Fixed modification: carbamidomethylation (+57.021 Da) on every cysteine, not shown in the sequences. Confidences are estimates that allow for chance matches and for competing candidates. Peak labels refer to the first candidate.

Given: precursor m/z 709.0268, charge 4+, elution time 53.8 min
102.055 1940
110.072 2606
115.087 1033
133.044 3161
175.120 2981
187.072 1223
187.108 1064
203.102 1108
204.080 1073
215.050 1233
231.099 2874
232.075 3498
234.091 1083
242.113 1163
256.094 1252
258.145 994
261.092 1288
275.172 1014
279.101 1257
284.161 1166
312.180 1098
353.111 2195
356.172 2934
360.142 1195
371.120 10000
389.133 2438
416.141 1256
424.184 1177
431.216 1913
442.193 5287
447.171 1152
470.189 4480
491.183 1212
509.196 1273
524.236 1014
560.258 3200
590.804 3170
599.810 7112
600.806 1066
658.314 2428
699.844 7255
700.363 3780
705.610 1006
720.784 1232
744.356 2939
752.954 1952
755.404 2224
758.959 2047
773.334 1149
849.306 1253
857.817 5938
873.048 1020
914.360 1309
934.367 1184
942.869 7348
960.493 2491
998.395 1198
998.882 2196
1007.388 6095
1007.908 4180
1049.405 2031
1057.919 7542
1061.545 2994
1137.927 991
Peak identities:
mz,ion
175.120,y1
312.180,y2
658.314,y5
773.334,y6
720.784,y12^2+
857.817,y14^2+
914.360,y15^2+
942.869,y16^2+
1007.388,y17^2+
1057.919,y18^2+
705.610,y18^3+
1137.927,y19^2+
758.959,y19^3+
187.072,b2
389.133,b4
849.306,y14-NH3^2+
934.367,y16-NH3^2+
998.395,y17-H2O^2+
998.882,y17-NH3^2+
1049.405,y18-NH3^2+
256.094,b3-H2O
371.120,b4-H2O
470.189,b5-H2O
102.055,a1
203.102,internal TE-CO
204.080,internal AC-CO
231.099,internal TE
232.075,internal AC
416.141,internal DENG
110.072,Imm-H
133.044,Imm-C(cam)
Suggested sequence: EGSDVACTEGICNHDENGDDSCVHR, 99%
PTMs: only the fixed ones | Error: +0.4 ppm | Backbone bonds with an ion: 13 of 24

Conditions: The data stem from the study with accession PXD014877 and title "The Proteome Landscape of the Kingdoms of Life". Experimental condition: organism: Gallus gallus; fraction: high-pH fraction 7. Proteins were subjected to digestion with trypsin. Tandem mass spectra were obtained on Q Exactive by means of HCD fragmentation.